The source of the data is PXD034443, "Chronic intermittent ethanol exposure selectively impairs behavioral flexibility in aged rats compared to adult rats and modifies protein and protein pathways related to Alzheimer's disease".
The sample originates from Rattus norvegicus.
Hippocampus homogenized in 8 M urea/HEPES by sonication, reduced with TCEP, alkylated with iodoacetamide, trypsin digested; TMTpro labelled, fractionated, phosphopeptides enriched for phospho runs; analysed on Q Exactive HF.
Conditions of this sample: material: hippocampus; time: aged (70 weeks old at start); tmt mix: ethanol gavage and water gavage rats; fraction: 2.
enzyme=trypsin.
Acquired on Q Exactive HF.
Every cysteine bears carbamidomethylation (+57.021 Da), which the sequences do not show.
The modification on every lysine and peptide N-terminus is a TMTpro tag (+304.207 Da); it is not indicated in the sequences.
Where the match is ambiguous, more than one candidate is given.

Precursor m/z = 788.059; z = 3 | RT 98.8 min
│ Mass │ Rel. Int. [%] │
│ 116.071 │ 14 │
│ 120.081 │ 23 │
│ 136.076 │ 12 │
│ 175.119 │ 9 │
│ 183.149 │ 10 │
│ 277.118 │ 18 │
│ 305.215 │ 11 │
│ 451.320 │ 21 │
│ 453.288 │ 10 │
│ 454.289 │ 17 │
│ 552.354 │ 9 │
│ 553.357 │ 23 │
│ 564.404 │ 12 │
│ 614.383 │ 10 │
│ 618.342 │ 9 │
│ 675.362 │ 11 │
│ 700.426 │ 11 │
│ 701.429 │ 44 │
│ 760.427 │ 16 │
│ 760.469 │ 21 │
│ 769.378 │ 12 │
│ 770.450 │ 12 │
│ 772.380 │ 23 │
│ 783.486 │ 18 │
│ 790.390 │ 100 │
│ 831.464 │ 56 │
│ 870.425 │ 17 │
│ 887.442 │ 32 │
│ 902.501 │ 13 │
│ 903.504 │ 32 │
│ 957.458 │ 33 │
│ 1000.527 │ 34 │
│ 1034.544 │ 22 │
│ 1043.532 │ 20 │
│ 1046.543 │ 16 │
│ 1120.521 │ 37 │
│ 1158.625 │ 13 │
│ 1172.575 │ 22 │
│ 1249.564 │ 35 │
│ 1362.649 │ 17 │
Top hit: SPEGDPLLEYSTFNFWR
Chance of being right: 0.99
Elemental formula: C104[13C]7H157N23[15N]2O32; Calculated mass: 2361.1602 Da; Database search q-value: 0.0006; Organism: Rattus norvegicus
Assigned peaks:
790.390: b5
1120.521: y8
1249.564: y9
1000.527: b7
957.458: y7
887.442: b6
120.081: imm(F)
772.380: b5-H2O
1362.649: y10
870.425: y6
136.076: imm(Y)
769.378: y5
675.362: b4
305.215: tag ion
618.342: b3
175.119: y1